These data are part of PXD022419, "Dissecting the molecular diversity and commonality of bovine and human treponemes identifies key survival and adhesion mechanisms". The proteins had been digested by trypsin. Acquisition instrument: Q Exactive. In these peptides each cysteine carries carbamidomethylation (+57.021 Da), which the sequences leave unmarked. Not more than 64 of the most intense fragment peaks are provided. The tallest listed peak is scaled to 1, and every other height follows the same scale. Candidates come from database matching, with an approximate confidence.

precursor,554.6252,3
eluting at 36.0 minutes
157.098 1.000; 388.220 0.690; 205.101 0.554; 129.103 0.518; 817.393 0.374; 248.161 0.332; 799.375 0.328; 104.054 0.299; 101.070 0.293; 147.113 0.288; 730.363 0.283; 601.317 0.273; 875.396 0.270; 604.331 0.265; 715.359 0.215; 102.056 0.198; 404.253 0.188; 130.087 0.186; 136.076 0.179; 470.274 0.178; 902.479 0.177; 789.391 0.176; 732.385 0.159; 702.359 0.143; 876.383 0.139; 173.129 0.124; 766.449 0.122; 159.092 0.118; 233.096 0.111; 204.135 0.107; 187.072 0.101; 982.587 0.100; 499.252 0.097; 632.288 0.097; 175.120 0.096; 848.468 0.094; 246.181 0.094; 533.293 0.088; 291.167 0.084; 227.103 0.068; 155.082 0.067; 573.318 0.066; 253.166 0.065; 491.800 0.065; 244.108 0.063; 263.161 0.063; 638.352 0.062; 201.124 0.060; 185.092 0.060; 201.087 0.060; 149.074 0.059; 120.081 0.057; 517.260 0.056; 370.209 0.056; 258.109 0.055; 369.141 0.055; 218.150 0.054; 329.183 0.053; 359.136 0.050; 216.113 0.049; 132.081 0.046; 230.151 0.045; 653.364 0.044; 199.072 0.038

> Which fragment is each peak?
y1 147.113, y2 248.161, y4 404.253, y5 533.293, y6 604.331, y7 732.385, b4 470.274, b5 601.317, b6 730.363, b7 817.393, y1-H2O 129.103, y1-NH3 130.087, y2-H2O 230.151, y7-NH3 715.359, b2-NH3 253.166, b7-H2O 799.375, a5 573.318, a6 702.359, a7 789.391, AEG internal 258.109, SLQ internal 329.183, imm. Q 101.070, imm. E 102.056, imm. M 104.054

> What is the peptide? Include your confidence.
IREAMESLQAEGVTK [0.99]
Probably co-isolated: TMGWDEPSGK/2 at m/z 554.24, with y2 204.135, b2 233.096, y3 291.167, y4 388.220, y5 517.260, y6 632.288, y8 875.396